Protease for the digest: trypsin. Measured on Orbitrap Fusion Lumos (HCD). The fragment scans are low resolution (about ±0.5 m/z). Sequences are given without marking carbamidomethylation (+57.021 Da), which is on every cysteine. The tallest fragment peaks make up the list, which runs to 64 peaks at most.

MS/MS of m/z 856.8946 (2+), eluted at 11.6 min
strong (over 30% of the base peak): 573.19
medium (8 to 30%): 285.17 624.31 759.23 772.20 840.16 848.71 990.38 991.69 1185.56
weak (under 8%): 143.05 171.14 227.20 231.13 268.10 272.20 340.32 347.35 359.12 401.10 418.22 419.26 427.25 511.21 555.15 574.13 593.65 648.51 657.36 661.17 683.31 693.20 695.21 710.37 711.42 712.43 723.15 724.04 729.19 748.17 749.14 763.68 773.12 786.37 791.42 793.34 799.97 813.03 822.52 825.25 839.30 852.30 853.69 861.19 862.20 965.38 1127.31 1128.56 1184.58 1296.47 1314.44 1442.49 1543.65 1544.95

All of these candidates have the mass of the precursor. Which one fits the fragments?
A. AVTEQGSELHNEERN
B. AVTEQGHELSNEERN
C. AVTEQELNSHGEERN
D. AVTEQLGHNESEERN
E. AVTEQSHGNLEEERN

B: AVTEQGHELSNEERN.

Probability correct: 0.99
Interpreted peaks: {"a2": 143.05, "b2": 171.14, "y3": 418.22, "b5-H2O": 511.21, "y5": 661.17, "a7": 695.21, "b7": 723.15, "b7 M+1": 724.04, "y6": 748.17, "y6 M+1": 749.14, "y13++": 772.20, "precursor-NH3++": 848.71, "b8": 852.30, "y7": 861.19, "b9": 965.38, "y8": 990.38, "y9": 1127.31, "y10": 1184.58}